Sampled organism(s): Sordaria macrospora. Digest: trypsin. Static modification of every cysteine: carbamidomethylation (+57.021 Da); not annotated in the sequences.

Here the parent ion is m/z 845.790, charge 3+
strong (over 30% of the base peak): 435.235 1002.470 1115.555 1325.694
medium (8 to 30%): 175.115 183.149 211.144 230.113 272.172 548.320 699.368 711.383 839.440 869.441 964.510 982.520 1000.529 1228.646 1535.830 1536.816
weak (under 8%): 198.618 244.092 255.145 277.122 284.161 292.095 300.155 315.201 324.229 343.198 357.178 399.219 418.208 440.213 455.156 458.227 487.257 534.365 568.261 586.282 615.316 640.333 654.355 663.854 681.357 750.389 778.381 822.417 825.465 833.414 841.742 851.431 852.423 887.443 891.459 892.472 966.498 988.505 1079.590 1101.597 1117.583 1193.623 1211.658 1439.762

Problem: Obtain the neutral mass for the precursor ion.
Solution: 2534.348 Da, found by subtracting 1.00728 from the m/z and multiplying the difference by 3.

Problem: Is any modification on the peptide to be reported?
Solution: Modified: yes (dioxidation on M16).

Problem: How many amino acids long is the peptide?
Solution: Residue count: 22.

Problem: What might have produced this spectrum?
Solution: {"SAALDQLSTLPLPLLM[+31.9898]QYIYPR": 0.90}

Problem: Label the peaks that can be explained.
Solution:
m/z 1325.694: y10
m/z 435.235: y3
m/z 1115.555: y8
m/z 1002.470: y7
m/z 272.172: y2
m/z 183.149: int LP-CO
m/z 548.320: y4
m/z 839.440: y6
m/z 211.144: int LP
m/z 711.383: y5
m/z 982.520: b10-H2O
m/z 699.368: b7
m/z 1228.646: y9
m/z 1535.830: y12
m/z 869.441: b9-H2O
m/z 230.113: b3
m/z 1000.529: b10
m/z 778.381: int PLLM[+31.9898]QY
m/z 615.316: int PLLM[+31.9898]Q
m/z 681.357: b7-H2O
m/z 586.282: b6
m/z 487.257: int PLLM[+31.9898]
m/z 357.178: int LDQ
m/z 324.229: int LPL
m/z 255.145: y2-NH3
m/z 887.443: b9
m/z 292.095: int M[+31.9898]Q
m/z 244.092: int DQ
m/z 343.198: b4
m/z 277.122: int LM[+31.9898]
m/z 458.227: b5
m/z 440.213: b5-H2O
m/z 300.155: int ALD
m/z 418.208: y3-NH3
m/z 455.156: int M[+31.9898]QY
m/z 315.201: a4
m/z 822.417: y6-NH3
m/z 534.365: int PLPLL

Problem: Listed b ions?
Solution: b3, b4, b5, b6, b7, b9 and b10.

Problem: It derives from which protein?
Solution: Protein transport protein SEC24 (SMACR_03493, A0A8S8ZGI0), residues 766 to 787.